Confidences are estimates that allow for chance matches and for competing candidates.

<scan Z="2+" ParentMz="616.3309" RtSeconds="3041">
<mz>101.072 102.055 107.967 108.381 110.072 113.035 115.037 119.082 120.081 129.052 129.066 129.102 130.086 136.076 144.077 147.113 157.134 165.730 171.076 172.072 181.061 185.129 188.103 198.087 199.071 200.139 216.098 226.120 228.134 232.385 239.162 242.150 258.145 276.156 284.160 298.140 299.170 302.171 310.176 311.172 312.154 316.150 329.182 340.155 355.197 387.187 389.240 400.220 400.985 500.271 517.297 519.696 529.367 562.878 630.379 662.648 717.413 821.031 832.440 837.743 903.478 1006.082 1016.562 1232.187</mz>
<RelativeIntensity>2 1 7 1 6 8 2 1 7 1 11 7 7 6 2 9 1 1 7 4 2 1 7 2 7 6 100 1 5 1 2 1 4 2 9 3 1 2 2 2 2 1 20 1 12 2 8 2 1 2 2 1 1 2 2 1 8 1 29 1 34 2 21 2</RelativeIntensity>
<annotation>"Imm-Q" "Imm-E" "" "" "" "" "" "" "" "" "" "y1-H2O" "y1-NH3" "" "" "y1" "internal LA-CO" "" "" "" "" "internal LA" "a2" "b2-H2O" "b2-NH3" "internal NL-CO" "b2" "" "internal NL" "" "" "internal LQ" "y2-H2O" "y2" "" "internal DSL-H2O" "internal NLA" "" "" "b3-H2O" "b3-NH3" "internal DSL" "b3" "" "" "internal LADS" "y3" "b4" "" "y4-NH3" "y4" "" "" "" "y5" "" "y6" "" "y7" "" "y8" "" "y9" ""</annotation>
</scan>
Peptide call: TNLADSLQLEK, 99%
Modified residues: none | Explained intensity: 73% | Bonds covered: 9 of 10 | Organism: Homo sapiens

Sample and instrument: The biological material was derived from Homo sapiens. Sample details: material: cells; method: Q Exactive LC-MS/MS. Fragmentation type: HCD.